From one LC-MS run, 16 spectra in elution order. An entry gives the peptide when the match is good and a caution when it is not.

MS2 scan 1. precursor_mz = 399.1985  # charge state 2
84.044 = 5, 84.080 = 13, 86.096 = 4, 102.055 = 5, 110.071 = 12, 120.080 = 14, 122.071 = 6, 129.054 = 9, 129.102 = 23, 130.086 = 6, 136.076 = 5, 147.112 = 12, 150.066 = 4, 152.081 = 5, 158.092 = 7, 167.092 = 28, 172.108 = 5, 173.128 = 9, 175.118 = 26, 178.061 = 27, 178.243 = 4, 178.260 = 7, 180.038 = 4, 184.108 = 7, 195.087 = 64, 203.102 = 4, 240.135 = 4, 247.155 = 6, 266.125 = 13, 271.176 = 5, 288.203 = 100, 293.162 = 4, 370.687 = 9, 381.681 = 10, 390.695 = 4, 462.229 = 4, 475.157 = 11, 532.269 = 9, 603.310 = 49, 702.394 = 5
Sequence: GHAEDLR, confident, 99%
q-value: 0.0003
Interpreted peaks:
  84.04 immonium E-H2O
  86.10 immonium L/I
  102.06 immonium E
  110.07 immonium H
  158.09 y1-NH3
  167.09 a2
  175.12 y1
  195.09 b2
  266.13 b3
  271.18 y2-NH3
  288.20 y2
  370.69 y6++
  532.27 y4
  603.31 y5

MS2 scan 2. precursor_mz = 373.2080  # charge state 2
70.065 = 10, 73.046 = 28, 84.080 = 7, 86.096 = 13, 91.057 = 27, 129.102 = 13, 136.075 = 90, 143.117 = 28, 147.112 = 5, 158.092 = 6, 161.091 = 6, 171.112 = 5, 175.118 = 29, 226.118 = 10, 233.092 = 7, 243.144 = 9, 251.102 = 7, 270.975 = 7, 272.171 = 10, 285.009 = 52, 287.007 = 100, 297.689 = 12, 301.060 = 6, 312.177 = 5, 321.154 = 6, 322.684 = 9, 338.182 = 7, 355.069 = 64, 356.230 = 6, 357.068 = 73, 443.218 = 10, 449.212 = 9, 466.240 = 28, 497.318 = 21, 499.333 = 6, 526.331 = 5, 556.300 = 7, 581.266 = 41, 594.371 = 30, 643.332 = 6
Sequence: TPEIASK, probable, 90%
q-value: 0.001
Interpreted peaks:
  70.07 immonium P
  84.08 immonium K-NH3
  86.10 immonium L/I
  129.10 y1-H2O
  147.11 y1
  171.11 a2
  322.68 y6++

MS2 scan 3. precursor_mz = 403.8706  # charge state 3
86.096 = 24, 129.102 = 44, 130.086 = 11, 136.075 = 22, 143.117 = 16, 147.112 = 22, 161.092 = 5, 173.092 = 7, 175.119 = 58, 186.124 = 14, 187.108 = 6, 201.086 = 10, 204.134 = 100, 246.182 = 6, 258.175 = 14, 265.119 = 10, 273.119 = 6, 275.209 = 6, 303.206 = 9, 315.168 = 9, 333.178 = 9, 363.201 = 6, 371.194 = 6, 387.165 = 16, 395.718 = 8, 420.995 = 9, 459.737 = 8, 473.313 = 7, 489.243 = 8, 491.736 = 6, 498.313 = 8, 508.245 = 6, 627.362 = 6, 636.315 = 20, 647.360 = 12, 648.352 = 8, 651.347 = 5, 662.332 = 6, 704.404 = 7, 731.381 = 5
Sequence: INSM(ox)QDVMKK, likely, 80% / INSMQDVM(ox)KK, unlikely, 10%
Too few site-determining ions to place the modification firmly.
Interpreted peaks under the best match:
  86.10 immonium L/I
  129.10 y1-H2O
  130.09 y1-NH3
  147.11 y1
  275.21 y2
  315.17 b3
  459.74 y8-CH4SO++
  491.74 y8++
  731.38 y6-NH3

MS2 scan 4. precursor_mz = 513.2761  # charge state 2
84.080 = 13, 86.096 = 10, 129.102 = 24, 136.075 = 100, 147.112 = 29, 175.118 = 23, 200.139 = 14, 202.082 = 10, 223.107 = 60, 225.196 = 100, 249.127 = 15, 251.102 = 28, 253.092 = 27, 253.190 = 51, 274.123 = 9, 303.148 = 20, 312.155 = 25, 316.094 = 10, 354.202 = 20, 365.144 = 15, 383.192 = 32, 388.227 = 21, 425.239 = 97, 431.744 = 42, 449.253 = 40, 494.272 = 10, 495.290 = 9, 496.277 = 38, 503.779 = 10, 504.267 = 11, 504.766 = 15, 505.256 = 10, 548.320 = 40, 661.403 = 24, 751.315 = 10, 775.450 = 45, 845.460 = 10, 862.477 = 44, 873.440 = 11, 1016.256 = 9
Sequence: YSNLVC[+71.0371]KK, probable, 90%
Interpreted peaks:
  84.08 immonium K-NH3
  86.10 immonium L/I
  129.10 y1-H2O
  136.08 immonium Y
  147.11 y1
  202.08 internal SN
  223.11 a2
  251.10 b2
  274.12 internal VC[+71.0371]
  303.15 internal C[+71.0371]K
  365.14 b3
  388.23 y6++
  431.74 y7++
  449.25 y3
  504.27 precursor-H2O++
  504.77 precursor-NH3++
  548.32 y4
  661.40 y5
  775.45 y6
  845.46 y7-NH3
  862.48 y7

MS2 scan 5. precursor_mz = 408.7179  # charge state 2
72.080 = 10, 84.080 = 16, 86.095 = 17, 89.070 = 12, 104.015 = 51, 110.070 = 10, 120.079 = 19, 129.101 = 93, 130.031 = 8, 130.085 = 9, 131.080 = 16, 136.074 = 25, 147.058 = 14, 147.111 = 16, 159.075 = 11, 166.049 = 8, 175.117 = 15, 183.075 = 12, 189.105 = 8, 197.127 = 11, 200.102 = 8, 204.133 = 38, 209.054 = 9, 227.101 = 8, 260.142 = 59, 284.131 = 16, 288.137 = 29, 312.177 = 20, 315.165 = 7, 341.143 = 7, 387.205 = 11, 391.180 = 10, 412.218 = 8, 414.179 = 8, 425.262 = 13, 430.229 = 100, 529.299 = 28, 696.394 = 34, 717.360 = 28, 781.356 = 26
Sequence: C[+71.0371]LVPEGK, probable, 90%
Interpreted peaks:
  72.08 immonium V
  84.08 immonium K-NH3
  86.10 immonium L/I
  129.10 y1-H2O
  130.09 y1-NH3
  147.06 a1
  147.11 y1
  197.13 internal VP
  204.13 y2
  227.10 internal PE
  260.14 a2
  288.14 b2
  315.17 y3-H2O
  387.21 b3
  412.22 y4-H2O
  430.23 y4
  529.30 y5

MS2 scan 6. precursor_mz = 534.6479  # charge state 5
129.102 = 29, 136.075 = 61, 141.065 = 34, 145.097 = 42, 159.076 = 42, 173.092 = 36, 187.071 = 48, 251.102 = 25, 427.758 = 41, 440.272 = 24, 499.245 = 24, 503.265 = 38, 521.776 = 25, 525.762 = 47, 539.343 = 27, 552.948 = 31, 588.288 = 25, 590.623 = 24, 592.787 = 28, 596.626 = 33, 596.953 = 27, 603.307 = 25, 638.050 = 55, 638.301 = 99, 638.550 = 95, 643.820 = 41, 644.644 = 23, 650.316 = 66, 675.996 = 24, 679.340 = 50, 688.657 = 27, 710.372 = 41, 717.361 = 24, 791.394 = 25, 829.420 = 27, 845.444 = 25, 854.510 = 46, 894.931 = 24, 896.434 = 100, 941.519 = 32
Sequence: C[+71.0371]EENVHVSEDVAGSHGSFTNARPR, possible, 60%
Interpreted peaks:
  503.27 y9++
  596.63 y17+++
  643.82 y12++
  679.34 y13++

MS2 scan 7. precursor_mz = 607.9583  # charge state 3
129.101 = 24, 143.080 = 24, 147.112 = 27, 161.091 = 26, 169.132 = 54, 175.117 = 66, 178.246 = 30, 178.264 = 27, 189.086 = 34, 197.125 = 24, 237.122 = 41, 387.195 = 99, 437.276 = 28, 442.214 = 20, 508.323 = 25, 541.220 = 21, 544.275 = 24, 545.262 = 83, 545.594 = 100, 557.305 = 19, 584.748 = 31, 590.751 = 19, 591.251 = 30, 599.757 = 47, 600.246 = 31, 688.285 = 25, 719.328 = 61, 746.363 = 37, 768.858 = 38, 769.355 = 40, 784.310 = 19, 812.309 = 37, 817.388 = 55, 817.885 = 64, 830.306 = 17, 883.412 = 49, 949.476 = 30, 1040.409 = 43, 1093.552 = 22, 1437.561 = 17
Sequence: STPVDDNPLHNDEQIK, probable, 90%
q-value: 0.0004
Interpreted peaks:
  129.10 y1-H2O
  147.11 y1
  161.09 a2
  189.09 b2
  442.21 y7++
  541.22 internal PVDDN
  545.26 y14+++
  545.59 y14+++ isotope
  719.33 y12++
  746.36 y6
  768.86 y13++
  769.36 y13++ isotope
  817.39 y14++
  817.89 y14++ isotope
  883.41 y7
  1093.55 y9

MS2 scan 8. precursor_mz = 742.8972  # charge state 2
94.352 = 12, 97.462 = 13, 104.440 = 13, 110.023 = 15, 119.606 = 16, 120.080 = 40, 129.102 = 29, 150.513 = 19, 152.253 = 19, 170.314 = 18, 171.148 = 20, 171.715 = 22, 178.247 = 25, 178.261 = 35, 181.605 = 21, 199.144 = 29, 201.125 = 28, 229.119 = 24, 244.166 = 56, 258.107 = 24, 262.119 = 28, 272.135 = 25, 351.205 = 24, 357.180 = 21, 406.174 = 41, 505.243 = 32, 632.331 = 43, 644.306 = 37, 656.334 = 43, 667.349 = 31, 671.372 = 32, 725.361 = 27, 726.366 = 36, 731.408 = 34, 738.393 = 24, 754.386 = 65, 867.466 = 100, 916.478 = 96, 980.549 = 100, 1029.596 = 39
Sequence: GSFNVILSHANTPK, probable, 90%
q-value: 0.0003
Interpreted peaks:
  120.08 immonium F
  129.10 y1-H2O
  244.17 y2
  406.17 b4
  505.24 b5
  667.35 y6
  731.41 b7
  754.39 y7
  867.47 y8
  980.55 y9

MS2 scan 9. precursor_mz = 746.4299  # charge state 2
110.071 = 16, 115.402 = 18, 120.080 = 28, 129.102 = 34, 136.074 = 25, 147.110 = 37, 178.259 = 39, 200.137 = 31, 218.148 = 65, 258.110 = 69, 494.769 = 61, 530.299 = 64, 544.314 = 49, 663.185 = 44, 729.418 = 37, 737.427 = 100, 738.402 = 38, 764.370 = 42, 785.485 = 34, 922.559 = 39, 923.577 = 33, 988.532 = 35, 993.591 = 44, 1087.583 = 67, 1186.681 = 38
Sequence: EQLQAHILELVAK, probable, 90%
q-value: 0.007
Interpreted peaks:
  110.07 immonium H
  129.10 y1-H2O
  147.11 y1
  200.14 y2-H2O
  218.15 y2
  258.11 b2
  737.43 precursor-H2O++
  922.56 y8
  993.59 y9

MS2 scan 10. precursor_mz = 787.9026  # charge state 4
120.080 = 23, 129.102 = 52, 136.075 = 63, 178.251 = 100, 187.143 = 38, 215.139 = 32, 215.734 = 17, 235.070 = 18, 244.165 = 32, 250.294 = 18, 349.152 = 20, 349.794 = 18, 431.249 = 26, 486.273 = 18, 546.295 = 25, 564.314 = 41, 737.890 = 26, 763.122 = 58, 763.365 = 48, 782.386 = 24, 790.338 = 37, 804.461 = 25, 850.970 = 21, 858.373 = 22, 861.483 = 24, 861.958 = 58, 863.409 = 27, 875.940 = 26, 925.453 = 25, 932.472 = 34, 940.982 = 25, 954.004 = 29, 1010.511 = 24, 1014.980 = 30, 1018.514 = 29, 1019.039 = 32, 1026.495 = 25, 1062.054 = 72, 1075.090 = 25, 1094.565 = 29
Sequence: LKYQNSYEPFQYLHTDIFGPVHNLPK, possible, 60%
Interpreted peaks:
  120.08 immonium F
  129.10 y1-H2O
  136.08 immonium Y
  244.17 y2
  431.25 y8++
  737.89 y13++
  763.37 b18+++
  782.39 b19+++
  804.46 y7
  861.48 y8
  1026.50 b8
  1062.05 y18++

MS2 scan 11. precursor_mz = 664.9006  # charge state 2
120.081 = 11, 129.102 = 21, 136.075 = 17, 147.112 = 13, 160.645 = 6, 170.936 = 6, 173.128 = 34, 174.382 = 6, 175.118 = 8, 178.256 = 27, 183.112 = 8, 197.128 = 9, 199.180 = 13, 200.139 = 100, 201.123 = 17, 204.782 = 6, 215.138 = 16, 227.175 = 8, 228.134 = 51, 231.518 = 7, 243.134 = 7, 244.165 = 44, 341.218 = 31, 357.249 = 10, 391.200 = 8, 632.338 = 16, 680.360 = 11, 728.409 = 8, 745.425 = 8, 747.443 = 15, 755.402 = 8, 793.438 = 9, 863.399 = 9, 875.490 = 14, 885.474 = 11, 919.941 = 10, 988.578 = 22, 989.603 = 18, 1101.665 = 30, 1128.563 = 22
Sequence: NILLQYNIIPK, confident, 99%
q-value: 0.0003
Interpreted peaks:
  129.10 y1-H2O
  136.08 immonium Y
  147.11 y1
  199.18 internal IL-CO
  200.14 a2
  227.18 internal IL
  228.13 b2
  244.17 y2
  341.22 b3
  357.25 y3
  745.43 b6
  747.44 y6
  875.49 y7
  988.58 y8
  1101.67 y9

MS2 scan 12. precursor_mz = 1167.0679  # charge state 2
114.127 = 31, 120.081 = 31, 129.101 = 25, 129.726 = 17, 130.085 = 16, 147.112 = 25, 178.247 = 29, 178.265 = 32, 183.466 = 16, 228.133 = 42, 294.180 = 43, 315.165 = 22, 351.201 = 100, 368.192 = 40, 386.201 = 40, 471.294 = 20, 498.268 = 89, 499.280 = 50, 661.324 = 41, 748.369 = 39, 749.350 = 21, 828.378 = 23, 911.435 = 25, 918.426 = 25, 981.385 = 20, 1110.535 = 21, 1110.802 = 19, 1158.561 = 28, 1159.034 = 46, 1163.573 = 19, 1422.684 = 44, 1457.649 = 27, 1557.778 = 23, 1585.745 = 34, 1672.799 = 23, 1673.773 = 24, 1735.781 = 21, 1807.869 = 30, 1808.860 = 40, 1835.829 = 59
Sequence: LNSAIVYDRDFQYSYFGFK, confident, 99%
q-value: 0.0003
Interpreted peaks:
  120.08 immonium F
  129.10 y1-H2O
  130.09 y1-NH3
  147.11 y1
  228.13 b2
  294.18 y2
  315.17 b3
  351.20 y3
  368.19 b4-H2O
  386.20 b4
  498.27 y4
  499.28 b5
  661.32 y5
  748.37 y6
  828.38 b14-NH3++
  911.44 y7
  918.43 b15++
  1110.54 y18++
  1158.56 precursor-NH3++
  1422.68 b12
  1585.75 b13
  1672.80 b14
  1735.78 y13
  1835.83 b15

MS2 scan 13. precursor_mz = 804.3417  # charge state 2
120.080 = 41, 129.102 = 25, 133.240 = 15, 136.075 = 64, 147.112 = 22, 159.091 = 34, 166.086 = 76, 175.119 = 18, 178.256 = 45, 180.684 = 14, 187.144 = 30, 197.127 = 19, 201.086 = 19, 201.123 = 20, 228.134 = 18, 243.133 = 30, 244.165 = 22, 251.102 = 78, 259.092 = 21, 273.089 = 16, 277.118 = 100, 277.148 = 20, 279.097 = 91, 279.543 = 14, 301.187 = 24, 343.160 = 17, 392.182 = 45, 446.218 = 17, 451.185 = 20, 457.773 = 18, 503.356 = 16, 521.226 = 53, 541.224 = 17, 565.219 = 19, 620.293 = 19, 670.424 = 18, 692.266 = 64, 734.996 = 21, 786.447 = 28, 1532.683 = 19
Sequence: DYIEVGADSYAEEF, probable, 90%
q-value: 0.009
Interpreted peaks:
  120.08 immonium F
  136.08 immonium Y
  166.09 y1
  201.09 internal AE
  228.13 internal VGA
  243.13 internal IE
  251.10 a2
  259.09 internal EE
  277.12 y2-H2O
  279.10 b2
  343.16 internal VGAD
  392.18 b3
  451.19 internal SYAE
  521.23 b4
  620.29 b5

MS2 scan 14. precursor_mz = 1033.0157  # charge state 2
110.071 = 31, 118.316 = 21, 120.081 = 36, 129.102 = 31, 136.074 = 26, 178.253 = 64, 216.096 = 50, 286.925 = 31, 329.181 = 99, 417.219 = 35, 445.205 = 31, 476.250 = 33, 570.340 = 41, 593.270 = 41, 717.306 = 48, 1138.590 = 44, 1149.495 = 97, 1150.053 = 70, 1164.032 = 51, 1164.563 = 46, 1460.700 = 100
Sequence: TNLYIPDILDNSISAGC[+71.0371]GK, possible, 60%
Interpreted peaks:
  129.10 y1-H2O
  136.07 immonium Y
  216.10 b2
  329.18 b3
  445.21 y9-H2O++
  593.27 y6
  1460.70 y14

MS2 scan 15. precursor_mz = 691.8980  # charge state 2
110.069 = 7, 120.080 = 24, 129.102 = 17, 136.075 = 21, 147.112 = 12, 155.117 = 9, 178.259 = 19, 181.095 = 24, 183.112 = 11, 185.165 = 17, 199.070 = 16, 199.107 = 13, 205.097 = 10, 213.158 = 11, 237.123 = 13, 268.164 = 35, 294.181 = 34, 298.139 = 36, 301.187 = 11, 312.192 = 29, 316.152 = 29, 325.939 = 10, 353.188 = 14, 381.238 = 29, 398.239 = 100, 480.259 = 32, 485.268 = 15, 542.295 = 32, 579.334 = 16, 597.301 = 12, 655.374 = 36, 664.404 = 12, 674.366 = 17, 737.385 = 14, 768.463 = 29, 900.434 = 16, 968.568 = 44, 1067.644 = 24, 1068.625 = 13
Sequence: ESVVSLILGSPPGK, confident, 99%
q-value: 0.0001
Interpreted peaks:
  129.10 y1-H2O
  147.11 y1
  199.07 b2-H2O
  298.14 b3-H2O
  301.19 y3
  316.15 b3
  398.24 y4
  485.27 y5
  542.30 y6
  655.37 y7
  768.46 y8
  968.57 y10
  1067.64 y11

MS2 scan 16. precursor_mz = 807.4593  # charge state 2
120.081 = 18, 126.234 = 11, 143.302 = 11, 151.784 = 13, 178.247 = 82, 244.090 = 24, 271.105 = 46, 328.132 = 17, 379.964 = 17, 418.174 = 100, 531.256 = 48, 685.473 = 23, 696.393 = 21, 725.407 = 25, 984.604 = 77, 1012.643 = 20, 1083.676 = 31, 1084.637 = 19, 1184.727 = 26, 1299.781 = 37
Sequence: VSQDTVDALLQAILK, probable, 90%
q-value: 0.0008
Interpreted peaks:
  685.47 y6
  984.60 y9
  1083.68 y10
  1184.73 y11

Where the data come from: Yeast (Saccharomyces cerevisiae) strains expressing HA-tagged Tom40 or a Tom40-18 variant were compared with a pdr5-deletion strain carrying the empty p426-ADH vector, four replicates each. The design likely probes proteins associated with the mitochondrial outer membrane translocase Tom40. Recorded for this sample: organism: Saccharomyces cerevisiae. Proteolysis: trypsin. Ion dissociation was performed by HCD.